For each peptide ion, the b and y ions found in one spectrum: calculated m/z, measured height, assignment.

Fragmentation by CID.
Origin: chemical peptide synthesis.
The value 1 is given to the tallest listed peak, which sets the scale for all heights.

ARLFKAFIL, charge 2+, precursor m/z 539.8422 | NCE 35
• 474.295 → 1.00 (b8^2+);
• 488.298 → 0.59 (b4);
• 616.393 → 0.35 (b5);
• 687.430 → 0.33 (b6);
• 834.498 → 0.33 (b7);
• 245.186 → 0.28 (y2);
• 417.753 → 0.15 (b7^2+);
• 228.146 → 0.11 (b2);
• 341.230 → 0.09 (b3);
• 426.273 → 0.07 (y7^2+);
• 296.197 → 0.04 (y5^2+);
• 392.254 → 0.04 (y3);
• 504.324 → 0.04 (y8^2+);
• 591.386 → 0.04 (y5);
• 851.539 → 0.02 (y7)

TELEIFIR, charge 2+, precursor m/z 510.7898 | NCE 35
• 790.482 → 1.00 (y6);
• 231.098 → 0.46 (b2);
• 677.398 → 0.35 (y5);
• 435.271 → 0.26 (y3);
• 548.355 → 0.23 (y4);
• 473.224 → 0.18 (b4);
• 344.182 → 0.12 (b3);
• 586.308 → 0.10 (b5);
• 395.745 → 0.09 (y6^2+);
• 288.203 → 0.07 (y2);
• 175.119 → 0.06 (y1);
• 846.461 → 0.06 (b7);
• 733.377 → 0.05 (b6);
• 460.266 → 0.03 (y7^2+)

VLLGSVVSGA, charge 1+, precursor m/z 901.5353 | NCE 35
• 802.467 → 1.00 (y9);
• 668.434 → 0.81 (b7);
• 569.366 → 0.67 (b6);
• 755.466 → 0.48 (b8);
• 812.488 → 0.38 (b9);
• 689.383 → 0.33 (y8);
• 470.297 → 0.16 (b5);
• 432.245 → 0.09 (y5);
• 576.299 → 0.07 (y7);
• 383.265 → 0.05 (b4);
• 519.277 → 0.03 (y6);
• 333.177 → 0.02 (y4)

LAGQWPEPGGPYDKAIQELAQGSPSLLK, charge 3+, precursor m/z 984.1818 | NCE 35
• 1198.129 → 1.00 (y23^2+);
• 1085.081 → 0.27 (y21^2+);
• 1291.168 → 0.21 (y24^2+);
• 900.515 → 0.10 (y9);
• 701.419 → 0.09 (y7);
• 556.288 → 0.08 (b5);
• 1125.563 → 0.08 (b21^2+);
• 557.366 → 0.06 (y5);
• 829.478 → 0.06 (y8);
• 1270.700 → 0.06 (y12);
• 782.383 → 0.04 (b7);
• 1026.015 → 0.04 (b19^2+);
• 1061.534 → 0.04 (b20^2+);
• 1142.642 → 0.04 (y11);
• 644.398 → 0.03 (y6);
• 840.923 → 0.03 (b16^2+);
• 904.952 → 0.03 (b17^2+);
• 1013.599 → 0.03 (y10);
• 1149.602 → 0.03 (y22^2+);
• 1154.074 → 0.03 (b22^2+);
• 1253.595 → 0.03 (b12);
• 1383.784 → 0.03 (y13);
• 791.962 → 0.02 (y15^2+);
• 969.473 → 0.02 (b18^2+);
• 1008.044 → 0.02 (y19^2+);
• 1402.716 → 0.02 (b27^2+);
• 784.381 → 0.01 (b15^2+);
• 849.475 → 0.01 (y16^2+);
• 1036.555 → 0.01 (y20^2+);
• 1197.590 → 0.01 (b23^2+);
• 1496.717 → 0.01 (b14)

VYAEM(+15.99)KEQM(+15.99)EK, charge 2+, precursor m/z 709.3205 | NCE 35
• 680.292 → 1.00 (y5);
• 659.786 → 0.52 (y10^2+);
• 578.255 → 0.33 (y9^2+);
• 808.387 → 0.19 (y6);
• 478.215 → 0.14 (y7^2+);
• 551.249 → 0.14 (y4);
• 571.746 → 0.14 (b9^2+);
• 636.268 → 0.14 (b10^2+);
• 955.422 → 0.14 (y7);
• 276.155 → 0.10 (y2);
• 867.392 → 0.10 (b7);
• 1155.502 → 0.10 (y9);
• 1271.528 → 0.10 (b10);
• 423.191 → 0.05 (y3);
• 463.219 → 0.05 (b4);
• 610.254 → 0.05 (b5);
• 995.450 → 0.05 (b8);
• 1142.486 → 0.05 (b9)

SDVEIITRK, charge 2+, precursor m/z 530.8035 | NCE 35
• 429.774 → 1.00 (y7^2+);
• 517.346 → 0.55 (y4);
• 630.430 → 0.51 (y5);
• 759.472 → 0.34 (y6);
• 431.177 → 0.30 (b4);
• 404.262 → 0.24 (y3);
• 302.135 → 0.12 (b3);
• 487.287 → 0.11 (y8^2+);
• 544.261 → 0.11 (b5);
• 914.494 → 0.11 (b8);
• 380.240 → 0.08 (y6^2+);
• 303.214 → 0.07 (y2);
• 203.066 → 0.05 (b2);
• 657.345 → 0.05 (b6);
• 858.541 → 0.05 (y7);
• 315.719 → 0.03 (y5^2+);
• 457.751 → 0.03 (b8^2+);
• 758.393 → 0.01 (b7)

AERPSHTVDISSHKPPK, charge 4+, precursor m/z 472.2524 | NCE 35
• 497.241 → 1.00 (b9^2+);
• 580.632 → 0.67 (b16^3+);
• 447.264 → 0.56 (y8^2+);
• 454.241 → 0.56 (b4);
• 604.835 → 0.56 (y11^2+);
• 339.670 → 0.44 (b6^2+);
• 390.722 → 0.44 (y7^2+);
• 341.218 → 0.33 (y3);
• 510.607 → 0.33 (y14^3+);
• 554.311 → 0.33 (y10^2+);
• 439.728 → 0.22 (b8^2+);
• 504.777 → 0.22 (y9^2+);
• 515.930 → 0.22 (b14^3+);
• 553.783 → 0.22 (b10^2+);
• 562.641 → 0.22 (y15^3+);
• 597.299 → 0.22 (b11^2+);
• 773.392 → 0.22 (b14^2+);
• 449.246 → 0.11 (y12^3+);
• 606.372 → 0.11 (y5);
• 678.332 → 0.11 (b6)